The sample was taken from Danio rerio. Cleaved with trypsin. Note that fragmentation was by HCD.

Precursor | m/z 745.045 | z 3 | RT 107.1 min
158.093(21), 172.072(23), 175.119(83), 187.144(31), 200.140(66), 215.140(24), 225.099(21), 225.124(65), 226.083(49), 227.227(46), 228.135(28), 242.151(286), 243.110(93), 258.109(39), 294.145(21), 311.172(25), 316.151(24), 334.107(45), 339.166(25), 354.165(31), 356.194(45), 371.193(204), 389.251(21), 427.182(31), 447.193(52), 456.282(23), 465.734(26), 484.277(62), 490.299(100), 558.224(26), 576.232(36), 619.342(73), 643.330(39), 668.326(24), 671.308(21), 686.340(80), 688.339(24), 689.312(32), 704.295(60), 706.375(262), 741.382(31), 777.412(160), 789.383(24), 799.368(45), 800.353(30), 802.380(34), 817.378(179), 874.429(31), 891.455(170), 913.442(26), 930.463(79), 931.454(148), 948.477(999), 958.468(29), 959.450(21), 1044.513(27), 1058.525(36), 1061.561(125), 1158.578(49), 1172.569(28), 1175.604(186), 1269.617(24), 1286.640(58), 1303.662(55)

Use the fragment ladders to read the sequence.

The precursor sits at m/z 745.045 with charge 3+, so the neutral mass is 2232.113 Da.

y ladder, read from the C-terminal end, beginning with water plus a proton (19.018):
y1 175.119: +156.101 = R
y3 389.251: +214.132 = a mass that would fit L/I + T
y4 490.299: +101.048 = T
y5 619.342: +129.043 = E
y6 706.375: +87.033 = S
y7 777.412: +71.037 = A
y8 891.455: +114.043 = N
y9 948.477: +57.022 = G
y10 1061.561: +113.084 = L/I
y11 1175.604: +114.043 = N
y12 1303.662: +128.058 = Q
Intact peptide (MH+) less the final y ion: 929.46 = a gap, not read here

Here is the b series, read from the N-terminus and starting from a proton (1.007):
b2 242.151: +241.144 = a mass that would fit L/I + Q
b3 371.193: +129.042 = E
b4 484.277: +113.084 = L/I
b6 686.340: +202.063 = a mass that would fit A + M, or C + V, or D + S
b7 817.378: +131.038 = M
b8 930.463: +113.085 = L/I
b9 1058.525: +128.062 = Q
b10 1172.569: +114.044 = N

Together the steps give [gap 241.144]EL[gap 202.063]MLQNLGNASET[gap 214.132]R, with each open stretch written as its mass. Any L could be I.

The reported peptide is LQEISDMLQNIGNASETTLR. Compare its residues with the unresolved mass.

LQ weighs 241.143, for the gap of 241.144.
SD weighs 202.059, for the gap of 202.063.
TL weighs 214.132, for the gap of 214.132.
Its calculated mass is 2232.106 Da, and the precursor gives 2232.113.

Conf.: almost certain
Labelled peaks: y1-NH3 = 158.09 | internal GN = 172.07 | y1 = 175.12 | internal TL-CO = 187.14 | internal NI-CO = 200.14 | internal TL = 215.14 | b2-NH3 = 225.12 | internal NI = 228.14 | b2 = 242.15 | internal QN = 243.11 | internal QE = 258.11 | internal ISD = 316.15 | internal SDM = 334.11 | b3-NH3 = 354.17 | internal LQN = 356.19 | b3 = 371.19 | y3 = 389.25 | internal ISDM = 447.19 | a4 = 456.28 | y9-H2O++ = 465.73 | b4 = 484.28 | y4 = 490.30 | y5 = 619.34 | y12-H2O++ = 643.33 | b6-H2O = 668.33 | b6 = 686.34 | y6 = 706.38 | y7 = 777.41 | a7 = 789.38 | b7-H2O = 799.37 | b7-NH3 = 800.35 | b7 = 817.38 | y8-NH3 = 874.43 | y8 = 891.46 | b8-NH3 = 913.44 | b8 = 930.46 | y9-NH3 = 931.45 | y9 = 948.48 | b9 = 1058.53 | y10 = 1061.56 | y11-NH3 = 1158.58 | b10 = 1172.57 | y11 = 1175.60 | y12-NH3 = 1286.64 | y12 = 1303.66